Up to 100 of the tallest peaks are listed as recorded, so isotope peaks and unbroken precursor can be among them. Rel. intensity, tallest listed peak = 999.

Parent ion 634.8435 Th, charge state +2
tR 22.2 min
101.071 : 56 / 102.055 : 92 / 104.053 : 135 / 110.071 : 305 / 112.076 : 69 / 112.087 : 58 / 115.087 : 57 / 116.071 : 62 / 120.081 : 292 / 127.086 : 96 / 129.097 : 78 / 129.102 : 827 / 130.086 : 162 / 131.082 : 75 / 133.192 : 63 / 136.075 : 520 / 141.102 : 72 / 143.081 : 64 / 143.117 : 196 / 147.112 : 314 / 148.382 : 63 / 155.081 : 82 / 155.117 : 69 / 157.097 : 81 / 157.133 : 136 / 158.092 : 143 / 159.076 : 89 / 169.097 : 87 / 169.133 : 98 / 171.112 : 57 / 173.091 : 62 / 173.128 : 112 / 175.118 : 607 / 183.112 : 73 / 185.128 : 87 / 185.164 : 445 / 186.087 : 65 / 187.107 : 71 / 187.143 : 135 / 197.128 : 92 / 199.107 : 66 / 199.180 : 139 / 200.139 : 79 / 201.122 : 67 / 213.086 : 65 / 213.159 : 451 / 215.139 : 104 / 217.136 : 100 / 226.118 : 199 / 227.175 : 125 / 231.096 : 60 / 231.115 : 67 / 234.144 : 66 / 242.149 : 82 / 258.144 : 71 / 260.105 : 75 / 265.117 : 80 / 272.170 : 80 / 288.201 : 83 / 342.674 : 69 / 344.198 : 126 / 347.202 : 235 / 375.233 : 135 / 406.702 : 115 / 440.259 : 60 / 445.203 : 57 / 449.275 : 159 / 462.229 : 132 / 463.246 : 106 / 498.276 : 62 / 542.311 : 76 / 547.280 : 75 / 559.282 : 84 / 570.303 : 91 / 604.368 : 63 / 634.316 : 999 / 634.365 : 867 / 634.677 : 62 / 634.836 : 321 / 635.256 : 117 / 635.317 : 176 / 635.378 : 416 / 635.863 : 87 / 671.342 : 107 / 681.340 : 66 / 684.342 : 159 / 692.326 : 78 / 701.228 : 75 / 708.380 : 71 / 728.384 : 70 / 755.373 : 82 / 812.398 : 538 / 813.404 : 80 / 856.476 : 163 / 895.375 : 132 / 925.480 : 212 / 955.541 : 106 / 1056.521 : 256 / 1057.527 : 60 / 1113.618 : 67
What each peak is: 175.118 = y1+, 288.201 = y2+, 375.233 = y3+, 547.280 = y5+, 684.342 = y6+, 342.674 = y6++, 755.373 = y7+, 812.398 = y8+, 406.702 = y8++, 925.480 = y9+, 463.246 = y9++, 1056.521 = y10+, 213.159 = b2+, 344.198 = b3+, 158.092 = y1-NH3+, 185.164 = a2+, 634.836 = precursor++, 242.149 = internal IGA, 104.053 = imm M, 110.071 = imm H, 112.087 = imm R-NH3, 813.404 = y8+ iso1, 1057.527 = y10+ iso1
Best candidate: IVMIGAHGN[Deamidated]SLR [98%]
Monoisotopic mass: 1267.6707 Da
Precursor mass error: +1.4 ppm
Matched intensity: 30%
Backbone bonds with an ion: 9 of 11
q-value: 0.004
Residues whose order the peaks leave open: I1-V2, G8-N9

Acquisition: Sample details: organism: Homo sapiens; material: ancient dental calculus; protein fraction: insoluble (GuHCl). enzyme=trypsin.